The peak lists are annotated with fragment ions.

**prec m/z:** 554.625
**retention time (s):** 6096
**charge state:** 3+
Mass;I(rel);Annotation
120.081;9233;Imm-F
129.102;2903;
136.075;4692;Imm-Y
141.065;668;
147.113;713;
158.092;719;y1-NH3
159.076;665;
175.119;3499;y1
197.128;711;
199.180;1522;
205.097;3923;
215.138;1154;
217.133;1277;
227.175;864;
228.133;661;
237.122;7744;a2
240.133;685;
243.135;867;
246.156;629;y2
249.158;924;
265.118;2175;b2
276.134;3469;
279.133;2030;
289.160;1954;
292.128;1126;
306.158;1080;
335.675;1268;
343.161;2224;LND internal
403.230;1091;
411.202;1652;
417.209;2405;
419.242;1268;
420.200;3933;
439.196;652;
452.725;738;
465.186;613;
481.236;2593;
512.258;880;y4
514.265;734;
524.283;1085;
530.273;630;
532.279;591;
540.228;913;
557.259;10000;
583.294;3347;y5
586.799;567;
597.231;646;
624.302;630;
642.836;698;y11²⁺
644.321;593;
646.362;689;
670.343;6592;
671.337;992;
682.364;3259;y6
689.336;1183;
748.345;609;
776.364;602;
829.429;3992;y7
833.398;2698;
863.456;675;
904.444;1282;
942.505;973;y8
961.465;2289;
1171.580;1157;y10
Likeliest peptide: TYILNDLFVAEHAR
How sure: 0.99
Chemical formula: C76H116N20O22
Calculated monoisotopic mass: 1660.8573 Da
Backbone bonds with an ion: 10 of 13
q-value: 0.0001
Organism: Bacillus atrophaeus
Measured neutral mass: 1660.853 Da
Residues whose order the peaks leave open: T1-Y2, N5-D6, E11-H12

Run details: Species of origin: Bacillus atrophaeus ATCC 9372. Experimental condition: strain: ATCC 9372; material: spores; extract: SDS-PAGE single band, trypsin digest. Digestion: trypsin. These spectra were measured on Q Exactive HF.